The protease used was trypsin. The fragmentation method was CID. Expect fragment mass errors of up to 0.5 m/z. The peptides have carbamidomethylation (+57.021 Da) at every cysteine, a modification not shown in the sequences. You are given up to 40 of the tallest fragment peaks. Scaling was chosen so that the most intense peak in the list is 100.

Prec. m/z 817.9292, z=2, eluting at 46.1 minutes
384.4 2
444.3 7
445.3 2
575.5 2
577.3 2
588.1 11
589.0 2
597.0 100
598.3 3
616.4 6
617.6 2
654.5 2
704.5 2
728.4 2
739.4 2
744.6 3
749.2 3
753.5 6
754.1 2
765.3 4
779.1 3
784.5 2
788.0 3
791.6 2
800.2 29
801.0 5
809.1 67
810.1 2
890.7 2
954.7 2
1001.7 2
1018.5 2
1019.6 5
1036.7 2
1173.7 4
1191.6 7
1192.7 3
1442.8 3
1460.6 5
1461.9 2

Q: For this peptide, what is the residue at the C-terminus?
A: Residue: arginine (R).

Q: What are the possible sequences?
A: EVVDGYKVEGDLRR
How sure: high

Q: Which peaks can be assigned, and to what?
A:
444.3: y3
616.4: y5
597.0: y10²⁺
753.5: y13²⁺
1019.6: b9
1191.6: b11
1460.6: b13
598.3: y5-H2O
728.4: y6-NH3
588.1: y10-H2O²⁺
744.6: y13-H2O²⁺
1173.7: b11-H2O
1442.8: b13-H2O
809.1: precursor-H2O²⁺
445.3: y3 M+1

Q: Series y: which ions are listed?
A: y3, y5, y10 and y13.

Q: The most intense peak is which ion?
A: The identity of the m/z 597.0 peak is y10²⁺: the last 10 residues (GYKVEGDLRR), charge 2+.